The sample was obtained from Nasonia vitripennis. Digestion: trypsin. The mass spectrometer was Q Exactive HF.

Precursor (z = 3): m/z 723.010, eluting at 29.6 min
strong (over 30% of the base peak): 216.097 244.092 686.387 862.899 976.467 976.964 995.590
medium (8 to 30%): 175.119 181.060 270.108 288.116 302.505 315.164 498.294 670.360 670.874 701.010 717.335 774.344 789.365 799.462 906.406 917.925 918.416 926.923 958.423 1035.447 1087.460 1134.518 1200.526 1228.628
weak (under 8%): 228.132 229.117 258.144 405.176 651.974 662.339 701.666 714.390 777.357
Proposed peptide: SQVQFGEEKVEEDEETKR, probability 99%
Modified residues: none
Formula: C90H143N25O37
Calculated monoisotopic mass: 2166.0077 Da
Bond coverage: 10 of 17
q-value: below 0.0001
Taxon: Nasonia vitripennis
Observed mass: 2166.008 Da
Peak annotations:
216.097 b2+
976.964 y16++ iso1
862.899 y14++
976.467 y16++
789.365 y13++
918.416 y15-NH3++
926.923 y15++
175.119 y1+
1035.447 y8+
717.335 p-NH3+++
315.164 b3+
917.925 y15-H2O++
1134.518 y9+
906.406 y7+
229.117 int(VE)
662.339 y5+
258.144 y4-H2O++
777.357 y6+
228.132 int(QV)